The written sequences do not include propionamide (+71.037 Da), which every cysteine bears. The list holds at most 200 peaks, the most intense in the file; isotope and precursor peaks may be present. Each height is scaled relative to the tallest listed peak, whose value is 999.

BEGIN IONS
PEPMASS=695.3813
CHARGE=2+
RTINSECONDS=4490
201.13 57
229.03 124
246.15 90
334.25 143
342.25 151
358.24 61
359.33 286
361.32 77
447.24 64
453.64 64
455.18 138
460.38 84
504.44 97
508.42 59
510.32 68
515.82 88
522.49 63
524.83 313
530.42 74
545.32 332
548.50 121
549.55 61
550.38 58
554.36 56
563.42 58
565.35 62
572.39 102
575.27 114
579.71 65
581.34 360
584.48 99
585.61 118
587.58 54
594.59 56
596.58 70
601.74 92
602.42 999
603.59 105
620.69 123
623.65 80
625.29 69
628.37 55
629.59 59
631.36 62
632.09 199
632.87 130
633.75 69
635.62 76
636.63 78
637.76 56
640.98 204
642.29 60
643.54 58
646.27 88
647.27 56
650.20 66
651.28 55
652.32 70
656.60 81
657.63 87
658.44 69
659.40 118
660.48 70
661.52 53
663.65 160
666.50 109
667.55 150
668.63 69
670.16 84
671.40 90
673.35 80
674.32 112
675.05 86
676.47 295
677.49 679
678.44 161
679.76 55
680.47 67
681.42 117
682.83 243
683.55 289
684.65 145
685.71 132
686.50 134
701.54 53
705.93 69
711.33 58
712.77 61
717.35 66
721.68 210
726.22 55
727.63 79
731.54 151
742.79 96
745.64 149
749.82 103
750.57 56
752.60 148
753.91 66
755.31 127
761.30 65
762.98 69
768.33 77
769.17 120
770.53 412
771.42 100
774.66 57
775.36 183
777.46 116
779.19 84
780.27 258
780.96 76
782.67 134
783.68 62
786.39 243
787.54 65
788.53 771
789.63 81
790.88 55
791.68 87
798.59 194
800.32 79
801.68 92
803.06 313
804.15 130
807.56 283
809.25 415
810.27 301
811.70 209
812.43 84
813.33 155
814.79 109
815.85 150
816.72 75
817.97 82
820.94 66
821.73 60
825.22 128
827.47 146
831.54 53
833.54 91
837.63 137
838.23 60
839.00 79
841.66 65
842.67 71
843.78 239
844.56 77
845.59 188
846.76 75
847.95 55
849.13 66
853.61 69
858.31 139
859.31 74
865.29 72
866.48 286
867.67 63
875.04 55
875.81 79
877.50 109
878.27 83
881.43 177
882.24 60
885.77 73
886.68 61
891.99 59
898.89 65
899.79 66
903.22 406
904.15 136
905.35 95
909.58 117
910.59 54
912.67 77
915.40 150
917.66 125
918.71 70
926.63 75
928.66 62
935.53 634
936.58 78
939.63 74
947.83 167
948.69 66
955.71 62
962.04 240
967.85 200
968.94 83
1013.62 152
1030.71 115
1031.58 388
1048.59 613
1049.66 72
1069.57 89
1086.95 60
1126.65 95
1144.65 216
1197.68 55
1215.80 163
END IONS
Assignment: DLILM(ox)SVGWLAR
How sure: 0.99
Modifications: oxidation on M5; Elemental formula: C63H104N16O17S; Calculated mass: 1388.7486 Da; Mass error: -0.4 ppm; Intensity explained: 27%; Bonds covered: 9 of 11; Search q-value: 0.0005; Measured neutral mass: 1388.748 Da; Order not shown by the fragments: D1-L2, V7-G8
Fragment annotation: 201.13 -> a_2 | 246.15 -> y_2 | 342.25 -> b_3 | 359.33 -> y_3 | 524.83 -> y_9 2+ | 545.32 -> y_4 | 581.34 -> y_10 2+ | 602.42 -> y_5 or b_5 | 671.40 -> b_6-H2O | 686.50 -> p-H2O 2+ | 701.54 -> y_6 | 770.53 -> b_7-H2O or y_7-H2O | 788.53 -> y_7 | 789.63 -> y_7 isotope | 827.47 -> b_8-H2O | 845.59 -> b_8 | 846.76 -> b_8 isotope | 935.53 -> y_8 | 936.58 -> y_8 isotope | 1013.62 -> b_9-H2O | 1031.58 -> b_9 | 1048.59 -> y_9 | 1049.66 -> y_9 isotope | 1126.65 -> b_10-H2O | 1144.65 -> b_10 | 1197.68 -> b_11-H2O | 1215.80 -> b_11

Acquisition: The sample: run type: fraction series; organism: Methanosaeta and Candidatus Velamenicoccus archaeovorus (enrichment culture); material: cells; medium: methanogenic medium with limonene as carbon source; extract: 10 000 S pellet (10kS cells); fraction: gel slice 10. Proteolytic enzyme: trypsin. Instrument: LTQ Orbitrap Velos; fragmentation: CID. Expect fragment mass errors of up to 0.5 m/z.